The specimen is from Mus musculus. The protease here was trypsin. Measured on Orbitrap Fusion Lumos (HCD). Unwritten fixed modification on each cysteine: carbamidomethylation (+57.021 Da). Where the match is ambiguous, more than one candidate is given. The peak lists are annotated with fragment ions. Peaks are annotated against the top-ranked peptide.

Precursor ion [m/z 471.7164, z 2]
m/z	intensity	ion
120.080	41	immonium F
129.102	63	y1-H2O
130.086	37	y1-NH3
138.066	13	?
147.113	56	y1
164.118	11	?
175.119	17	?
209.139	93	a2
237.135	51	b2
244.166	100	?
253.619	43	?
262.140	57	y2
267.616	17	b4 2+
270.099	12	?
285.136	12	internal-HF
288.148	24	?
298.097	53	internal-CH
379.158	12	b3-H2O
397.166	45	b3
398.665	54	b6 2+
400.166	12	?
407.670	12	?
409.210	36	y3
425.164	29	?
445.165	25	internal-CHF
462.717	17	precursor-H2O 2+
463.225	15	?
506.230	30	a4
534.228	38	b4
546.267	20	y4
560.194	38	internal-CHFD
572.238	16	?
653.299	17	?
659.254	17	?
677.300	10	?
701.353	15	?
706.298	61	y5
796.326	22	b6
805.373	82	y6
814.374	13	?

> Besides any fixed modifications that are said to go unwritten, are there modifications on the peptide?
Modifications to report: none.

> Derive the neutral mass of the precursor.
Evaluating 2 × (m/z − 1.00728) gives 941.418 Da.

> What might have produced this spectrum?
HVCHFDK
Confidence in the match: confident